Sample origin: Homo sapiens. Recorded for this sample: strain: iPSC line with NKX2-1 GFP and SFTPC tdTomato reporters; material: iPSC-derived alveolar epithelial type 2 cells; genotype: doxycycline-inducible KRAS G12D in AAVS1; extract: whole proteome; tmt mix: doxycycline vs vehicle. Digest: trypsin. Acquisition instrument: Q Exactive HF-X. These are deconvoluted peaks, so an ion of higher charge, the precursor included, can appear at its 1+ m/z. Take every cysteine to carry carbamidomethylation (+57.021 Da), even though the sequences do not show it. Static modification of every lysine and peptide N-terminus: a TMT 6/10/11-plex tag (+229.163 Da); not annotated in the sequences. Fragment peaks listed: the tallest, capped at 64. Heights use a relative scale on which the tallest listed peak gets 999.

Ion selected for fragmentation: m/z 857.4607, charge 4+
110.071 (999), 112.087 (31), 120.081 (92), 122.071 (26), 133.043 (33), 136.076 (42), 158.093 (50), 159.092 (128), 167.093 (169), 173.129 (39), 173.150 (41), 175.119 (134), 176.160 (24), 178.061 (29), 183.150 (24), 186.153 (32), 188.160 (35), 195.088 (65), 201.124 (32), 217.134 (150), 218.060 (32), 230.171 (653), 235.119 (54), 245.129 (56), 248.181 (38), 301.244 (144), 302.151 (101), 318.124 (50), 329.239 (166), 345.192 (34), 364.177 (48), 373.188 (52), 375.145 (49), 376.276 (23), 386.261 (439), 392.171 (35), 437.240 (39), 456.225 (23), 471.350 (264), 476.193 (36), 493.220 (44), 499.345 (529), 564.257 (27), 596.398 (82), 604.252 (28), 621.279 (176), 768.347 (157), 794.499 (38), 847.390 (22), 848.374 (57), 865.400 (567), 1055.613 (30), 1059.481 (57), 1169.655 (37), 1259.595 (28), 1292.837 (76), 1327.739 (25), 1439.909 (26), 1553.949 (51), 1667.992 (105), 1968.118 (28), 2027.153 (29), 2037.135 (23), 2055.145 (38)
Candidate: VGLPPLEKFNNWGGSLSLGHPFGATGCR (high, 99%)
Monoisotopic mass: 3425.8072 Da
Explained intensity: 92%
Protein: Trifunctional enzyme subunit beta, mitochondrial (HADHB, P55084)
Protein's organism: Homo sapiens
Measured neutral mass: 3425.814 Da
Fragment ions: immonium H (110.07), cleaved tag (230.17), y8 (865.40), b3 (499.35), b2 (386.26), a3 (471.35), y6 (621.28), internal GH-CO (167.09), b1 (329.24), y7 (768.35), internal PF-CO (217.13), a1 (301.24), y1 (175.12), immonium W (159.09), b11 (1667.99), internal PFG (302.15), immonium F (120.08), b4 (596.40), b8 (1292.84), internal GH (195.09), y10 (1059.48), y8-NH3 (848.37), internal PF (245.13), internal HP (235.12), internal PFGA (373.19), b10 (1553.95), y2-NH3 (318.12), y1-NH3 (158.09), y3-NH3 (375.15), y4 (493.22), internal PPLE (437.24), internal SL-CO (173.13), b15 (2055.15), internal PPLEK (794.50), y4-NH3 (476.19), y3 (392.17), immonium C(cam) (133.04), internal SL (201.12), internal GC (218.06), immonium R-NH3 (112.09), a15 (2027.15), b14 (1968.12), y12 (1259.60), y6-NH3 (604.25), y5 (564.26), b9 (1439.91), b15-H2O (2037.14), y8-H2O (847.39)